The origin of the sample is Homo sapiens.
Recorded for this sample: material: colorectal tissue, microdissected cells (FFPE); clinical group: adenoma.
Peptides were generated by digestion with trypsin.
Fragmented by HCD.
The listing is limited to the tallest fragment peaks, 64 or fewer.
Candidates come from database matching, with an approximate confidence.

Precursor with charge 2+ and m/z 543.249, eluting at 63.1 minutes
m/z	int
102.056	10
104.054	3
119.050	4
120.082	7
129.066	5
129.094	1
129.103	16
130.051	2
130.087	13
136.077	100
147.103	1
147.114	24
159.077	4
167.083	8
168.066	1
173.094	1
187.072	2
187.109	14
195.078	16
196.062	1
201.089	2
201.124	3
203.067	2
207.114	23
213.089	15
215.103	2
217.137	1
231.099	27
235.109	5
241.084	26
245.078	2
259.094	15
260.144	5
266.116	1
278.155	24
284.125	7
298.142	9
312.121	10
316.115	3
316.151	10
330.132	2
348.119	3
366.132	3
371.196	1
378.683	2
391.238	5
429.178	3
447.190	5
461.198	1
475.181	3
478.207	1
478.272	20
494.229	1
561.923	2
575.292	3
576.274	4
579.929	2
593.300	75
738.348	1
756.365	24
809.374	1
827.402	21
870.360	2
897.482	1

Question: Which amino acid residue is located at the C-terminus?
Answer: Lysine (K)

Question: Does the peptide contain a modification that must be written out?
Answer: Yes. What should be reported: deamidation on N5.

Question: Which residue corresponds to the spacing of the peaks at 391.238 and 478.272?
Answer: The separation is 87.034, consistent with serine (S) at residue mass 87.032.

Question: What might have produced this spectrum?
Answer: EEAYN[Deamidated]SLMK, 99%

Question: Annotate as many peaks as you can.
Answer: 102.056 = a1, 104.054 = imm(M), 129.103 = y1-H2O, 130.087 = y1-NH3, 136.077 = imm(Y), 147.114 = y1, 173.094 = int(EA-CO), 201.089 = int(EA), 201.124 = int(SL), 203.067 = int(N[Deamidated]S), 207.114 = int(AY-CO), 231.099 = a2, 235.109 = int(AY), 241.084 = b2-H2O, 259.094 = b2, 260.144 = y2-H2O, 278.155 = y2, 298.142 = int(N[Deamidated]SL-H2O), 312.121 = b3-H2O, 316.151 = int(N[Deamidated]SL), 330.132 = b3, 348.119 = int(YN[Deamidated]S-H2O), 366.132 = int(YN[Deamidated]S), 378.683 = y6^2+, 391.238 = y3, 475.181 = b4-H2O, 478.272 = y4, 575.292 = y5-H2O, 576.274 = y5-NH3, 593.300 = y5, 738.348 = y6-H2O, 756.365 = y6, 827.402 = y7